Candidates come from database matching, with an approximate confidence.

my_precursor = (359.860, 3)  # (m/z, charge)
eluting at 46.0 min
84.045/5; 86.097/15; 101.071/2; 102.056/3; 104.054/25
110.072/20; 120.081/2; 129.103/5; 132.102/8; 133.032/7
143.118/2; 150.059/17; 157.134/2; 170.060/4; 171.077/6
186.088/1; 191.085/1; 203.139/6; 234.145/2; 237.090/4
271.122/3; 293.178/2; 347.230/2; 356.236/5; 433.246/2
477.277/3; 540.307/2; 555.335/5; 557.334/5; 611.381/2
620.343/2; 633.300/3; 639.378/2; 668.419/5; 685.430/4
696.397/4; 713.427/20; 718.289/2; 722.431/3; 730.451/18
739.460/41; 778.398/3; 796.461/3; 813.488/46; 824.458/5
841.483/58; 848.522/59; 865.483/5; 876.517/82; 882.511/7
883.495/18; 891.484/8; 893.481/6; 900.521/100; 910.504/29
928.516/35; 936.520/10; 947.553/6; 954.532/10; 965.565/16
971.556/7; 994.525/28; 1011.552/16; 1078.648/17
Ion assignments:
150.059  y1
237.090  y2
557.334  b4
713.427  b6
841.483  b7
928.516  b8
271.122  b2-NH3
540.307  b4-NH3
639.378  b5-NH3
696.397  b6-NH3
824.458  b7-NH3
910.504  b8-H2O
685.430  a6
813.488  a7
900.521  a8
84.045  Imm-Q-NH3
86.097  Imm-L/I
101.071  Imm-Q
104.054  Imm-M
Top candidate: MRIRVGQSM (0.99)
Modified residues: none
Chemical formula: C43H80N16O12S2
Monoisotopic mass: 1076.5583 Da
Share of listed intensity explained: 45%
Bond coverage: 4 of 8
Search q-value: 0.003
Order not fixed by the main ion series: M1-R4, V5-G6
Probably co-isolated: RRIEIAHAL [z=3] - y1 132.102, y2 203.139, b4 555.335, b5 668.419, b6 739.460, b7 876.517, b8 947.553

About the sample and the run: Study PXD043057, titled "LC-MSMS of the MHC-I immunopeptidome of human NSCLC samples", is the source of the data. The biological material was derived from Homo sapiens. The sample: material: lung tumor tissue; clinical group: non-small cell lung carcinoma; extract: MHC class I immunoprecipitation (W6/32), eluted peptides. Prep note: protease digestion skipped. The data come from orbitrap.